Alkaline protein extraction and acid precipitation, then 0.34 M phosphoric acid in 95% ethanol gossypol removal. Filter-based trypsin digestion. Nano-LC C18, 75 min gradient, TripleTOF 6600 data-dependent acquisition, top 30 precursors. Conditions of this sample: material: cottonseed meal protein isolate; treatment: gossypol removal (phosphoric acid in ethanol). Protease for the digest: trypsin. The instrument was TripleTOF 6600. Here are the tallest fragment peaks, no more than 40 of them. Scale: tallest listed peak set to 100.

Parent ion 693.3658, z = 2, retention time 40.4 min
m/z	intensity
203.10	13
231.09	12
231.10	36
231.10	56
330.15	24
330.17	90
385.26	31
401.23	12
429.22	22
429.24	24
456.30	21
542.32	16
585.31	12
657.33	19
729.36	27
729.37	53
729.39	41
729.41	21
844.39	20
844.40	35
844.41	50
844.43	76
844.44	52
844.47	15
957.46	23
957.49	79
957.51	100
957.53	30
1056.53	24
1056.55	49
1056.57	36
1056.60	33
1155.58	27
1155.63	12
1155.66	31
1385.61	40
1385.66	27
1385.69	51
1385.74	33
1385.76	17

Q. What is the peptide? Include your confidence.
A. TEVVLDGSEAPIR [99%]

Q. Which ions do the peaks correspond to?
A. b3+ = 330.17 | y9+ = 957.49 | y8+ = 844.41 | y7+ = 729.39 | y10+ = 1056.57 | b2+ = 231.10 | b4+ = 429.24 | y4+ = 456.30 | b6+ = 657.33 | b5+ = 542.32 | a2+ = 203.10 | y11+ = 1155.63 | a4+ = 401.23

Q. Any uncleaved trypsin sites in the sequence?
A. None present.

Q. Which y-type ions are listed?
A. y4, y7, y8, y9, y10 and y11.

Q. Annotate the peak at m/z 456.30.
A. m/z 456.30 is assigned as y4+, that is, the last 4 residues (APIR), charge 1+.

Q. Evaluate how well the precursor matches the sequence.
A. Error -2.0 ppm vs. calculated m/z 693.3672.